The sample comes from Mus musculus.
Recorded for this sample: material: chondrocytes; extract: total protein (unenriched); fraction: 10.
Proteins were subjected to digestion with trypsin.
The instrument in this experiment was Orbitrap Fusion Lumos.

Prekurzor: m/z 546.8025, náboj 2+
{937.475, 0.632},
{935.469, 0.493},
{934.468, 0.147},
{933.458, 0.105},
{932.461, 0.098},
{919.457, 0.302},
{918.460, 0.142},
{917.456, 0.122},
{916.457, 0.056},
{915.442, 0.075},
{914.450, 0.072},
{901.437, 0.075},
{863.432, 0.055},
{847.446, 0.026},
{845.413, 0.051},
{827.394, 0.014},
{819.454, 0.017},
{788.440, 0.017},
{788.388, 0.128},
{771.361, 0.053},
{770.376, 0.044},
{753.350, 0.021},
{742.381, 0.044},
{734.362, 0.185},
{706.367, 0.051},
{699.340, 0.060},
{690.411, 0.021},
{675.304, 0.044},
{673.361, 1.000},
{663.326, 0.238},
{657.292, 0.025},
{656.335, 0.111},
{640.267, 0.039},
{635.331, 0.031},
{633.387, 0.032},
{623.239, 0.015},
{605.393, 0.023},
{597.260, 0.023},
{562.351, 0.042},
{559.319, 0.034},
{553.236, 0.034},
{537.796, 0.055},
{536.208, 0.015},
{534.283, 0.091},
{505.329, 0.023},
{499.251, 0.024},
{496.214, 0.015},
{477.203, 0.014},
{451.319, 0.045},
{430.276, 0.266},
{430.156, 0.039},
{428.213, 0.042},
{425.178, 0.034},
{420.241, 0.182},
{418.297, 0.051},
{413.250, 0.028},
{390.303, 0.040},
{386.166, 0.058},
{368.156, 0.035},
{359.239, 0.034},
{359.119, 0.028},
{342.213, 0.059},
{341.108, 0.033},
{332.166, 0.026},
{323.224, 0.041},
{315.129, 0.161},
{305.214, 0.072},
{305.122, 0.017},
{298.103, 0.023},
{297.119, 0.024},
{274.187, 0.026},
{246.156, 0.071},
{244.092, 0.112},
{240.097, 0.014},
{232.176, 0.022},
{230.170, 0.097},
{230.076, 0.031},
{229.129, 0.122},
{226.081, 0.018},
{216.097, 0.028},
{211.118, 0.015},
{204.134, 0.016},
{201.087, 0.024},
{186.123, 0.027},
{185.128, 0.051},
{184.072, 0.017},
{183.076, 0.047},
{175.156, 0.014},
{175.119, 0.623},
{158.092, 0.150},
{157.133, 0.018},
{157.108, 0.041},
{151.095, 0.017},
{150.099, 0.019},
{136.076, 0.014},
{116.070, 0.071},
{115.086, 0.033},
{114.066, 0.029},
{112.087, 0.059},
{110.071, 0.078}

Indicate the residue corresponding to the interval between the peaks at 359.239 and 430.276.
Gap of 71.037 observed, consistent with residue mass 71.037 for alanine (A).

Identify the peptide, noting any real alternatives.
{"(tmtpro)-N(deam)NEALAR": 0.99}

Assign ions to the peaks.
{"imm. R-NH3": 112.087, "y1-H2O+": 157.108, "y1-NH3+": 158.092, "y1+": 175.119, "y2-NH3+": 229.129, "y2+": 246.156, "internal NEA-H2O": 297.119, "whole tag": 305.214, "internal NEA": 315.129, "y3-NH3+": 342.213, "y3+": 359.239, "y4-NH3+": 413.250, "b1+": 420.241, "internal NEAL": 428.213, "y4+": 430.276, "b2+": 534.283, "parent-H2O++": 537.796, "y5+": 559.319, "a3+": 635.331, "y6-NH3+": 656.335, "b3+": 663.326, "y6+": 673.361, "a4+": 706.367, "b4+": 734.362, "a5+": 819.454, "b5+": 847.446}

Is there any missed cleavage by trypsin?
Missed cleavages: none.

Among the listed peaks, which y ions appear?
y1, y2, y3, y4, y5 and y6.